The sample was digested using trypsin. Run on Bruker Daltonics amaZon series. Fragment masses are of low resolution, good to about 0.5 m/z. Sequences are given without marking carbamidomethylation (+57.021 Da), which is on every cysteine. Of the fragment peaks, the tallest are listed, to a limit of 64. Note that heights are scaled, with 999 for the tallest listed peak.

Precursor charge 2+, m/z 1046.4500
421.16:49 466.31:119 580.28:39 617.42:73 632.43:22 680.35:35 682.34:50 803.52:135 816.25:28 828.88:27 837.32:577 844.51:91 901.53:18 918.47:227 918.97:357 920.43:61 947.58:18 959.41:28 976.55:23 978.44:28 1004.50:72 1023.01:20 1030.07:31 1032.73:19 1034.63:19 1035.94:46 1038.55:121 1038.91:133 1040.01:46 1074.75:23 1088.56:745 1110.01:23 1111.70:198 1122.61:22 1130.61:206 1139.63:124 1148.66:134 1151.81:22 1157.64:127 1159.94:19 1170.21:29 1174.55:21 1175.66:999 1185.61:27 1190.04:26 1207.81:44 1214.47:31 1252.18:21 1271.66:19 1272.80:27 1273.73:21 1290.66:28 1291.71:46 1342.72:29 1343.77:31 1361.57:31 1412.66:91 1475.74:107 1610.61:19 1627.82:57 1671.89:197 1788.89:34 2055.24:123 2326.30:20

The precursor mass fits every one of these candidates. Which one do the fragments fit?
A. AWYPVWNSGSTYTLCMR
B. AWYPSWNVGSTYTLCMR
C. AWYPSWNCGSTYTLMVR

A fits best.

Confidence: 0.99
Peak annotations:
* 421.16 = b3
* 466.31 = y3
* 617.42 = b5
* 680.35 = y5
* 803.52 = b6
* 976.55 = a8
* 1004.50 = b8
* 1088.56 = y9
* 1130.61 = b10-H2O
* 1148.66 = b10
* 1157.64 = y10-H2O
* 1175.66 = y10
* 1271.66 = y11-H2O
* 1412.66 = b12
* 1475.74 = y12
* 1671.89 = y14